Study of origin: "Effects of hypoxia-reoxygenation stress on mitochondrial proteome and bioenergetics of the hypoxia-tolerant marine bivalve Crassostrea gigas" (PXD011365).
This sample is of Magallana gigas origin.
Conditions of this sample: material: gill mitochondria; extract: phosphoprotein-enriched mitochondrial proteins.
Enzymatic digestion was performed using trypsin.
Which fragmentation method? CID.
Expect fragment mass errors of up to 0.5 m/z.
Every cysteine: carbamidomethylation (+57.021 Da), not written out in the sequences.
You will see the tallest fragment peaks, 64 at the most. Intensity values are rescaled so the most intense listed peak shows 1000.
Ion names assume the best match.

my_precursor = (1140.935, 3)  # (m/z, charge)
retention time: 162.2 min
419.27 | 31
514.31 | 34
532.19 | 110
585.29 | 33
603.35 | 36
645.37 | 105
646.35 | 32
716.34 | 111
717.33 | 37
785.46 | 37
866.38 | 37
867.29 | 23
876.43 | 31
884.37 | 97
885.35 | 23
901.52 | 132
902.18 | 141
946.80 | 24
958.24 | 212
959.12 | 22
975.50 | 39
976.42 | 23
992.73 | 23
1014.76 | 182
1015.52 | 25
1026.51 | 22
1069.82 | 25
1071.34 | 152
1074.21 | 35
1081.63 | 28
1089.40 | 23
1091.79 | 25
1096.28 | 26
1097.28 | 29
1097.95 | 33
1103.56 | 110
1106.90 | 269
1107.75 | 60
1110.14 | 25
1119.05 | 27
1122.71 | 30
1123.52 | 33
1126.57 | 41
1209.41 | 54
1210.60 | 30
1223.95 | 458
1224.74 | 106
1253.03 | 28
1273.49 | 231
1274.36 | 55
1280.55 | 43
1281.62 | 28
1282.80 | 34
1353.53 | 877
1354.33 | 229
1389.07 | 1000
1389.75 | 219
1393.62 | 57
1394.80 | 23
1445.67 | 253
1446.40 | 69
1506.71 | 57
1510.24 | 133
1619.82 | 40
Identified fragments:
901.52 → y8
958.24 → y18(2+)
1014.76 → y19(2+)
1071.34 → y20(2+)
1106.90 → y21(2+)
1223.95 → y23(2+)
1273.49 → y24(2+)
1353.53 → y25(2+)
1389.07 → y26(2+)
1445.67 → y27(2+)
1510.24 → y28(2+)
1103.56 → y31(3+)
532.19 → b5
645.37 → b6
716.34 → b7
876.43 → b8
975.50 → b9
1209.41 → b11
1280.55 → b12
1393.62 → b13
1506.71 → b14
1619.82 → b15
1110.14 → b21(2+)
646.35 → b6 M+1
717.33 → b7 M+1
976.42 → b9 M+1
1210.60 → b11 M+1
1281.62 → b12 M+1
1394.80 → b13 M+1
Suggested sequence: (+42.01)-ASSDELACVYAALILADDQVAITSDKIATILK
Chance of being right: 90%
PTMs: acetylation on the N-terminus
Share of listed intensity explained: 73%
Cleavages seen: 14 of 31
Neutral mass: 3419.783 Da
Order not fixed by the main ion series: S2-D4, Y10-A11, A16-A21, I22-S24, D25-K32